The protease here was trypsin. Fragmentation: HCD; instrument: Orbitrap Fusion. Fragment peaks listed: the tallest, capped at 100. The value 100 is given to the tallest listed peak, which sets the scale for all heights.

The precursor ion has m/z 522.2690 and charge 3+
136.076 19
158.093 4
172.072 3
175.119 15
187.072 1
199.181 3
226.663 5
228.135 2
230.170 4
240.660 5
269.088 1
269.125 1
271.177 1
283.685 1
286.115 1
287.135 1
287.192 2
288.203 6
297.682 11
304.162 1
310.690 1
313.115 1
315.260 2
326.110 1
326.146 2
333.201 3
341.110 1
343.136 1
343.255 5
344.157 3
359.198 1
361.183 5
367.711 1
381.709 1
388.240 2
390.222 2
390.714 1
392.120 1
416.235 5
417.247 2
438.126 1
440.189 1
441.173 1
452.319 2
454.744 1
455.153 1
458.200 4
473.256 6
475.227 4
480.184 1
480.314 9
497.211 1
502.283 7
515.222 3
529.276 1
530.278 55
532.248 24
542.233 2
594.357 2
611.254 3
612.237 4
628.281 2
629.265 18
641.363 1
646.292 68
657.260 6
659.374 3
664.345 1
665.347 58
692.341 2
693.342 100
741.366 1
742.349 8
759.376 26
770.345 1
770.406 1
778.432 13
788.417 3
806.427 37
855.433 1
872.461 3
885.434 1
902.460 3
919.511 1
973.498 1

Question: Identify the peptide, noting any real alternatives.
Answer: [TMT6plex]-GEGGYLINGNGER (confidence 0.99)

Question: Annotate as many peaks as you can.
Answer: 136.08 = imm Y, 158.09 = y1-NH3, 172.07 = internal-NG, 175.12 = y1, 187.07 = internal-EG, 228.14 = internal-IN, 230.17 = tag ion, 286.12 = internal-NGN, 287.14 = y2-NH3, 287.19 = b1, 304.16 = y2, 343.14 = internal-NGNG, 344.16 = y3-NH3, 361.18 = y3, 388.24 = a2, 416.24 = b2, 458.20 = y4-NH3, 473.26 = b3, 475.23 = y4, 502.28 = a4, 515.22 = y5-NH3, 530.28 = b4, 532.25 = y5, 628.28 = y6-H2O, 629.27 = y6-NH3, 646.29 = y6, 665.35 = a5, 693.34 = b5, 741.37 = y7-H2O, 742.35 = y7-NH3, 759.38 = y7, 778.43 = a6, 788.42 = b6-H2O, 806.43 = b6, 855.43 = y8-NH3, 872.46 = y8, 919.51 = b7

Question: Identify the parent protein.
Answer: Succinate dehydrogenase [ubiquinone] flavoprotein subunit, mitochondrial (SdhA, Q94523), residues 310 to 322.

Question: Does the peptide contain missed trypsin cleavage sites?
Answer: Missed sites: 0.